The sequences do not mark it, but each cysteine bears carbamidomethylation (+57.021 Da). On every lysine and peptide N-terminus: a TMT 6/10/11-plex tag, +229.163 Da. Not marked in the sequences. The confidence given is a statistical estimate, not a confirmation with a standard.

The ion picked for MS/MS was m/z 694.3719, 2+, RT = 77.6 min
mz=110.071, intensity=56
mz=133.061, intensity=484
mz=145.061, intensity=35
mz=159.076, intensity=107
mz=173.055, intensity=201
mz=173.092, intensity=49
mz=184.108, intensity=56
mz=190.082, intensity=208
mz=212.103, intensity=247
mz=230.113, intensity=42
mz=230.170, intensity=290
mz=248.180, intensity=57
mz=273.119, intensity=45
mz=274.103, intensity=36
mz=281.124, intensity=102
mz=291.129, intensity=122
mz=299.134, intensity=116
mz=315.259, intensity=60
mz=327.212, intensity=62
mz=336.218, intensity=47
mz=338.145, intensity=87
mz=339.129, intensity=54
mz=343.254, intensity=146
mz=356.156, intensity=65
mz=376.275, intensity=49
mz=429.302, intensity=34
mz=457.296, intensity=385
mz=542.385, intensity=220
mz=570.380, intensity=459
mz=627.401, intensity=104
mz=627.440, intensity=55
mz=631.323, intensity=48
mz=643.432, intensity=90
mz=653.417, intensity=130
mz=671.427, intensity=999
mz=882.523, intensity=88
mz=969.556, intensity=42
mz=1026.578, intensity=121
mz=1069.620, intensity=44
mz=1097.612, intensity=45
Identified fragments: 133.061 y1 +N; 190.082 y2 +G; 291.129 y3 +T; 343.254 b1 +L; 457.296 b2 +N; 570.380 b3 +I; 671.427 b4 +T; 882.523 b6 +PN; 969.556 b7 +S; 1026.578 b8 +G; 1097.612 b9 +A; 173.055 y2-NH3; 273.119 y3-H2O; 274.103 y3-NH3; 653.417 b4-H2O; 315.259 a1; 429.302 a2; 542.385 a3; 643.432 a4; 1069.620 a9; 145.061 int. SG; 159.076 int. TG; 173.092 int. AT; 184.108 int. PN-CO; 212.103 int. PN; 230.113 int. GAT; 281.124 int. PNS-H2O; 299.134 int. PNS; 356.156 int. PNSG; 230.170 intact tag
Interpretation: LNITPNSGATGN
P(correct): 0.99
Mods: only the fixed ones | Molecular formula: C55[13C]4H99N16[15N]O21 | Precursor error: -1.0 ppm | Explained intensity: 89% | Cleavages seen: 10 of 11 | Source protein: Protein NDRG1 (Ndrg1, Q62433) | Residues: 372-383 | Precursor neutral mass: 1386.729 Da

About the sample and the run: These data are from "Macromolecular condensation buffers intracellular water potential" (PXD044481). Sample origin: Mus musculus. Sample details: material: primary lung fibroblasts; tmt channels: control, hypoosmotic, hyperosmotic, low temperature, high temperature (duplicates) mixed in one run. Protein digestion was performed with trypsin. MS2 spectra: HCD, acquired on Q Exactive.